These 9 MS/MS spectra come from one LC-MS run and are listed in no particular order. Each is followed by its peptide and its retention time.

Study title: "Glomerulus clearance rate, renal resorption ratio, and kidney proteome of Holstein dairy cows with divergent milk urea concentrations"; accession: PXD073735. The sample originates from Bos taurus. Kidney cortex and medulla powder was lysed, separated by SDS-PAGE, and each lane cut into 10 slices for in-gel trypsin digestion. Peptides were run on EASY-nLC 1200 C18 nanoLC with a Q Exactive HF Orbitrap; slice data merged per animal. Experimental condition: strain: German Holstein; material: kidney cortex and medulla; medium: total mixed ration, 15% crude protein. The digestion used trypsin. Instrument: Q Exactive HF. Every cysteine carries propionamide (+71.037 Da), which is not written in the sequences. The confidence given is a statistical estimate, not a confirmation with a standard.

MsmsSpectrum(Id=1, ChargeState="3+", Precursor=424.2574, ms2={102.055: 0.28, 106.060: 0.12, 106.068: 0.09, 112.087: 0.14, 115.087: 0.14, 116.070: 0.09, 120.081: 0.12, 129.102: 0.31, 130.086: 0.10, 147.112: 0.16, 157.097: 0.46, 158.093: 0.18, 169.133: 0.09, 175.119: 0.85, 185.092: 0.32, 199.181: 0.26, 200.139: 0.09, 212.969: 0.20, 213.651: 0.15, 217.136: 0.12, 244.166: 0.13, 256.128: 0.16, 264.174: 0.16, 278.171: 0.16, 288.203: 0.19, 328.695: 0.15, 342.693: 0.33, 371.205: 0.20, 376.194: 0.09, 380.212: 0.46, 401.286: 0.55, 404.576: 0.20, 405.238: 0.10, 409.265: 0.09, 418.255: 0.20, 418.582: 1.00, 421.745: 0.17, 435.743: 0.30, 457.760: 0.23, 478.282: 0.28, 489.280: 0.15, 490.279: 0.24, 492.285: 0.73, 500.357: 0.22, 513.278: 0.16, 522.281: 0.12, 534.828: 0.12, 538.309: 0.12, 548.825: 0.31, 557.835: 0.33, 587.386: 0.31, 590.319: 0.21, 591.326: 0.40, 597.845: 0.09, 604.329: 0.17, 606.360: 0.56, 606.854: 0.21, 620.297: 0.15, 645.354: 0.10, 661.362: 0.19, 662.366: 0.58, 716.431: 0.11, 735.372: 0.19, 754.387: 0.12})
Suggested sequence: RIREESVLLR, 0.99
Ion assignments:
prec-NH3 3+: 418.58
y1: 175.12
b8 2+: 492.29
y3: 401.29
y9 2+: 557.84
b5 2+: 342.69
b9 2+: 548.83
y5: 587.39
b7 2+: 435.74
Imm-E: 102.06
y4: 500.36
prec-H2O 3+: 418.26
y2: 288.20
y1-NH3: 158.09
b4 2+: 278.17
b3 2+: 213.65
Imm-R-NH3: 112.09
b4-NH3: 538.31
b6-NH3: 754.39
y6: 716.43
b3-NH3: 409.27
Elution time: 25.0 minutes

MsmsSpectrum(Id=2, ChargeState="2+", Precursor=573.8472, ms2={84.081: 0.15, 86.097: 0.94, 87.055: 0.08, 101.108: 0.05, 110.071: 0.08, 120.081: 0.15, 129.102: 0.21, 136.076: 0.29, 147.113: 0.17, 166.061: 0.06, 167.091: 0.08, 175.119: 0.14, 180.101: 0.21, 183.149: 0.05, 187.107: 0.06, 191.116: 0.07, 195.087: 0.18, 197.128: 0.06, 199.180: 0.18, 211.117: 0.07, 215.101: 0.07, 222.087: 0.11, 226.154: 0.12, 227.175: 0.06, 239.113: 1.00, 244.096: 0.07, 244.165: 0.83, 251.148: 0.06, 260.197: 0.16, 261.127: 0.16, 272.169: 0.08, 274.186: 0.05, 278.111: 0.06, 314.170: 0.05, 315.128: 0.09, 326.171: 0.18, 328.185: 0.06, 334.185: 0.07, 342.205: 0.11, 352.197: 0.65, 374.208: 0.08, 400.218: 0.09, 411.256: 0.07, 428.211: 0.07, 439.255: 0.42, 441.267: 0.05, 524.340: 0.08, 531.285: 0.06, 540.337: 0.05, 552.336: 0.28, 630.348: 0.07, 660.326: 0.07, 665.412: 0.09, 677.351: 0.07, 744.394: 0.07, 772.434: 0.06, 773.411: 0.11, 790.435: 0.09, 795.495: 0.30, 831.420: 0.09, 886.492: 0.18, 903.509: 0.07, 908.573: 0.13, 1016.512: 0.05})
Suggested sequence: THLPIDLIPK, 0.99
Ion assignments:
b2: 239.11
Imm-L/I: 86.10
y2: 244.17
b3: 352.20
internal LPID: 439.26
y7: 795.50
internal PIDLI: 552.34
y1-H2O: 129.10
internal PID: 326.17
internal LI-CO: 199.18
y1: 147.11
Imm-K-NH3: 84.08
y8: 908.57
y2-H2O: 226.15
b7: 790.44
Imm-H: 110.07
a2: 211.12
b6: 677.35
b3-H2O: 334.19
internal HL: 251.15
internal LI: 227.18
b7-H2O: 772.43
Imm-K: 101.11
Apparently also in the isolation window: LM[+15.9949]LLELENR [z=2] - y1 175.12, b2 261.13, b3 374.21, y4 531.29, y5 660.33, y6 773.41, y7 886.49
Elution time: 57.2 minutes

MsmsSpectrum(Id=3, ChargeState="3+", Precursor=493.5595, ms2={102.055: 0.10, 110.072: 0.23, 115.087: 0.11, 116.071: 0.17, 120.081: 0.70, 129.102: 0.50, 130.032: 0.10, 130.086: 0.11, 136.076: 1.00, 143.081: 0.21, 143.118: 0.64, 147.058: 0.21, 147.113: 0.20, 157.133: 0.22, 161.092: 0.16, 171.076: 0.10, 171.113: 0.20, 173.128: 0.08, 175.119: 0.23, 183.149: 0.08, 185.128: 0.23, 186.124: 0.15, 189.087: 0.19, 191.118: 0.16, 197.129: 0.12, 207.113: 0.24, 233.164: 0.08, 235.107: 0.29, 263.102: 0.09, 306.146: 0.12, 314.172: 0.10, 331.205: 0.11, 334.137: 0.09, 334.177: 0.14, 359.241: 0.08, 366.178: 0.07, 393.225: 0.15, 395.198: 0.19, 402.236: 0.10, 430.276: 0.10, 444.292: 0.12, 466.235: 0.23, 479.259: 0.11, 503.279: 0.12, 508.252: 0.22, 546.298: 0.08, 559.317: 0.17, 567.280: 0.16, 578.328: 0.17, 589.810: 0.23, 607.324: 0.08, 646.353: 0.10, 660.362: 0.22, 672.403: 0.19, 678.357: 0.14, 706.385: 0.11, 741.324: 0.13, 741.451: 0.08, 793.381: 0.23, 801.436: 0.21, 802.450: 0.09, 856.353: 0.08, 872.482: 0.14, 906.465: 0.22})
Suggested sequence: GLYAAFDCTATM[+15.9949]K, 0.99
Ion assignments:
Imm-Y: 136.08
Imm-F: 120.08
a2: 143.12
y1-H2O: 129.10
y4: 466.24
b2: 171.11
y1: 147.11
y3: 395.20
y5: 567.28
b3: 334.18
y6: 741.32
internal YAA: 306.15
y5-CH4SO: 503.28
y1-NH3: 130.09
y4-CH4SO: 402.24
internal AFD: 334.14
y7: 856.35
Apparently also in the isolation window: LAELEAALR [z=2] - y1 175.12, b2 185.13, b3 314.17, y3 359.24, y4 430.28, y5 559.32, y6 672.40, y8 872.48
Elution time: 46.8 minutes

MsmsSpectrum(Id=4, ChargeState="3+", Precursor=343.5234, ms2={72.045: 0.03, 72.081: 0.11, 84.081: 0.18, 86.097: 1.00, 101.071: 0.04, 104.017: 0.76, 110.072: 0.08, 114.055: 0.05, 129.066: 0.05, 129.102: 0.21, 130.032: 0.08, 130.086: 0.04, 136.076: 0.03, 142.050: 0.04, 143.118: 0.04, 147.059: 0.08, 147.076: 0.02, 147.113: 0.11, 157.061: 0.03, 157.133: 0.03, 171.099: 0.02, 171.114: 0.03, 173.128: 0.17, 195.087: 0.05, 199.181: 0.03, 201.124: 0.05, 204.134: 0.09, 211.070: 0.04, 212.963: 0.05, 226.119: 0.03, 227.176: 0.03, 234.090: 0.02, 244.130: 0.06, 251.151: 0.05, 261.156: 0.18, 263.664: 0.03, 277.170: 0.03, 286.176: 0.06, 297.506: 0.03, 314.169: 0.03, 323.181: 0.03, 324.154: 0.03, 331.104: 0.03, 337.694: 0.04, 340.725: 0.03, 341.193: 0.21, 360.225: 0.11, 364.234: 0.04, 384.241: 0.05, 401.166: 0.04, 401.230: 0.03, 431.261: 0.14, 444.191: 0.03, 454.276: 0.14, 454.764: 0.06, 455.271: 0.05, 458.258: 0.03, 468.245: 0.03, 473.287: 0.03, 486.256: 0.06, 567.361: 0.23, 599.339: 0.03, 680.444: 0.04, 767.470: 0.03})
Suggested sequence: CSSILIHGK, 0.99
Ion assignments:
Imm-L/I: 86.10
y5: 567.36
y3: 341.19
y1-H2O: 129.10
Imm-K-NH3: 84.08
y4: 454.28
y1: 147.11
y2: 204.13
Imm-H: 110.07
a1: 147.06
y7 2+: 384.24
internal LIH: 364.23
y6: 680.44
y1-NH3: 130.09
y3-H2O: 323.18
y6 2+: 340.73
b3-H2O: 331.10
b4-H2O: 444.19
y7: 767.47
a2: 234.09
y3 2+: 171.10
Apparently also in the isolation window: LKDELAVNK [z=3] - y2 261.16, y3 360.23, y4 431.26, b4 486.26, b5 599.34
Elution time: 19.5 minutes

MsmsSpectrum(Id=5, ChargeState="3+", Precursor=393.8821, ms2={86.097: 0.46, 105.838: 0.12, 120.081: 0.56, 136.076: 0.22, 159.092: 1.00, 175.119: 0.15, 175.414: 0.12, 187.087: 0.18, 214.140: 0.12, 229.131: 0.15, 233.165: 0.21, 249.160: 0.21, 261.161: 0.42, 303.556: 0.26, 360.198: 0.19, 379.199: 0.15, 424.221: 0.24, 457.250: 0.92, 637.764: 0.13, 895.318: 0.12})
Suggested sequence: FLYLWPNAR, 0.99
Ion assignments:
Imm-W: 159.09
y4: 457.25
Imm-F: 120.08
Imm-L/I: 86.10
b2: 261.16
b3: 424.22
Imm-Y: 136.08
a2: 233.17
y3: 360.20
y4 2+: 229.13
y1: 175.12
Elution time: 67.5 minutes

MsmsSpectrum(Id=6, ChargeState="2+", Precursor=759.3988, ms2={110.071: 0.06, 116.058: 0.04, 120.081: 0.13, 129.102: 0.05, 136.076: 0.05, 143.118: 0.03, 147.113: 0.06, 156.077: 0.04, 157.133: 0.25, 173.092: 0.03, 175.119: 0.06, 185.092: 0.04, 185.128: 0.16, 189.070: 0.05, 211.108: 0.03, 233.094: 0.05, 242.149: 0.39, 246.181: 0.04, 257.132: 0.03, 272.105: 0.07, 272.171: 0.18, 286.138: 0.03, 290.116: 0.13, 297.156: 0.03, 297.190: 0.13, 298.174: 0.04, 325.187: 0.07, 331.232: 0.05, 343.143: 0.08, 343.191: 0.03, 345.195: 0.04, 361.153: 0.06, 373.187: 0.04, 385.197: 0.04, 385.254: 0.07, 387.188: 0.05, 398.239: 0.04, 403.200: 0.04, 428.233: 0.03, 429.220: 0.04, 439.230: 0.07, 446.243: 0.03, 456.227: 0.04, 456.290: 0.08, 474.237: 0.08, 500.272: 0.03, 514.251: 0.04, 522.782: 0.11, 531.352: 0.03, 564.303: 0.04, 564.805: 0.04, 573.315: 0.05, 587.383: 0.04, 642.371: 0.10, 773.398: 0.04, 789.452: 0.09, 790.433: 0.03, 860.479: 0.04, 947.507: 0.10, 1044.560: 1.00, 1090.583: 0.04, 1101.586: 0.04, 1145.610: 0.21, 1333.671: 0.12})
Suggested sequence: ALGMTPSAFWALPR, 0.99
Ion assignments:
y9: 1044.56
b3: 242.15
a2: 157.13
y10: 1145.61
y2: 272.17
b2: 185.13
Imm-F: 120.08
internal GMT: 290.12
y12: 1333.67
y9 2+: 522.78
y5: 642.37
y8: 947.51
b5: 474.24
y4: 456.29
internal GMT-H2O: 272.11
y3: 385.25
y1: 175.12
internal GM: 189.07
internal MT: 233.09
y10 2+: 573.32
y7: 860.48
internal LGMT: 403.20
b4: 373.19
internal PS: 185.09
y10-H2O 2+ iso1: 564.81
b5-H2O: 456.23
a4: 345.20
y10-H2O 2+: 564.30
a5: 446.24
internal TPS: 286.14
Elution time: 73.4 minutes

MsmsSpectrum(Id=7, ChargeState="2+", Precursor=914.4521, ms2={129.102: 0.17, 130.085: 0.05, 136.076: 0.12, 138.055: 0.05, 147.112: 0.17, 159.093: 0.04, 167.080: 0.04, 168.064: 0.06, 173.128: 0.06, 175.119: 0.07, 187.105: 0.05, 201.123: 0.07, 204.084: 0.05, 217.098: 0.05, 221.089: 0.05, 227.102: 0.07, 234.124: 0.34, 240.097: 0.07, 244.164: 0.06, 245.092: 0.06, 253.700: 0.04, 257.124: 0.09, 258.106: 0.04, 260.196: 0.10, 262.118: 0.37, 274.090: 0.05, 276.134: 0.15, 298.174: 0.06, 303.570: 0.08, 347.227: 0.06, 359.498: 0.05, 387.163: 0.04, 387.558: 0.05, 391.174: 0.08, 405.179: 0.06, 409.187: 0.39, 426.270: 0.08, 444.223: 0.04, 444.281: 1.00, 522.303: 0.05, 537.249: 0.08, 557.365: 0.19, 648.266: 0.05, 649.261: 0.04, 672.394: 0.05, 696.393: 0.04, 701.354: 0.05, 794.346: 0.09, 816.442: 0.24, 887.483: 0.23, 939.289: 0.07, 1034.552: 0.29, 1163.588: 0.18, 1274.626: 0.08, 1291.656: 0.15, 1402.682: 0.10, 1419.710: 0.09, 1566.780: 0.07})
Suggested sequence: NFFQQEFAGSDIPSLK, 0.99
Ion assignments:
y4: 444.28
b3: 409.19
b2: 262.12
a2: 234.12
y10: 1034.55
y8: 816.44
y9: 887.48
y5: 557.37
y11: 1163.59
y1-H2O: 129.10
y1: 147.11
y12: 1291.66
internal FQ: 276.13
y2: 260.20
y13-NH3: 1402.68
b6: 794.35
internal QQ: 257.12
y13: 1419.71
y12-NH3: 1274.63
y4-H2O: 426.27
b3-H2O: 391.17
b4: 537.25
internal SL: 201.12
internal QE-H2O: 240.10
y14: 1566.78
y3: 347.23
internal SL-CO: 173.13
internal QEF: 405.18
internal IPS: 298.17
b2-NH3: 245.09
y13-H2O 2+: 701.35
y1-NH3: 130.09
y6: 672.39
internal QEF-H2O: 387.16
internal QE: 258.11
Elution time: 69.4 minutes

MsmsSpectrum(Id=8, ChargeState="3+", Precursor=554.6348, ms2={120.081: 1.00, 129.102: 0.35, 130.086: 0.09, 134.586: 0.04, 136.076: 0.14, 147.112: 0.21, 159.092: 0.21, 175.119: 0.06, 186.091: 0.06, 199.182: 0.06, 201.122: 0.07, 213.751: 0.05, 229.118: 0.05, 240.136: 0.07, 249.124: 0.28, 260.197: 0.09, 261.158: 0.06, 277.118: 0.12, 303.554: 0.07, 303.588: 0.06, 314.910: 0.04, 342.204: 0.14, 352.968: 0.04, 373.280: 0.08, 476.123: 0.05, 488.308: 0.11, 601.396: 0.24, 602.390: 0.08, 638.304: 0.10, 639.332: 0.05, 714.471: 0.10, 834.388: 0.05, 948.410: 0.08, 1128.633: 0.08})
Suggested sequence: FEEKWNNILDLLK, 0.99
Ion assignments:
Imm-F: 120.08
y1-H2O: 129.10
a2: 249.12
y5: 601.40
y1: 147.11
Imm-W: 159.09
internal ILD: 342.20
b2: 277.12
y4: 488.31
y6: 714.47
y2: 260.20
y1-NH3: 130.09
y3: 373.28
y9: 1128.63
b7: 948.41
internal LD-CO: 201.12
b6: 834.39
internal LD: 229.12
Elution time: 78.8 minutes

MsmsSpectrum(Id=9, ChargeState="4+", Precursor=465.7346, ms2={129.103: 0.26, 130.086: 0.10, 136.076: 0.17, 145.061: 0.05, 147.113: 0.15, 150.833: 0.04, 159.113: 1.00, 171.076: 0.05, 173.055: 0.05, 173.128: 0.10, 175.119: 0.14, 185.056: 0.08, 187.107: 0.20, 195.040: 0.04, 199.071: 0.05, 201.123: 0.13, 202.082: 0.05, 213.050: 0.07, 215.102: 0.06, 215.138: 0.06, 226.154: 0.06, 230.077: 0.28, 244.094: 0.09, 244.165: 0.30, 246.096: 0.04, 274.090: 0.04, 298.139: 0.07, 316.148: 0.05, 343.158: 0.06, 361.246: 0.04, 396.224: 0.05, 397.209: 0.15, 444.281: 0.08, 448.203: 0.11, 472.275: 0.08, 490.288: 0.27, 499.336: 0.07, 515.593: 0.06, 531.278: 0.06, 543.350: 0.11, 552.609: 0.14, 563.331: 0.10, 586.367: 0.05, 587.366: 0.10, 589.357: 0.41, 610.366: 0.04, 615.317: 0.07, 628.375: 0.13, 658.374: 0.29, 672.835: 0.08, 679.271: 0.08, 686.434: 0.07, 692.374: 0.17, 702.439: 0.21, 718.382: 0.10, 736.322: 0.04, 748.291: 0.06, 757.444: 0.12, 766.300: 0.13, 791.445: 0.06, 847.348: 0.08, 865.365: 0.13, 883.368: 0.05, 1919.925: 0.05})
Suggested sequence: SVESLDHDSVVEM[+15.9949]IRK, 0.99
Ion assignments:
a2: 159.11
y1-H2O: 129.10
b2: 187.11
y5: 692.37
y1: 147.11
y5-CH4SO: 628.38
b8-H2O: 865.37
y1-NH3: 130.09
y4: 563.33
y11 2+: 672.84
b3-H2O: 298.14
y10 2+: 615.32
y4-CH4SO: 499.34
y6: 791.45
y13 3+: 515.59
b3: 316.15
y6 2+: 396.22
b8: 883.37
Apparently also in the isolation window: DNIVETIK [z=2] - b2 230.08, b3 343.16, y3 361.25, y4 490.29, y5 589.36, y6 702.44
Elution time: 37.4 minutes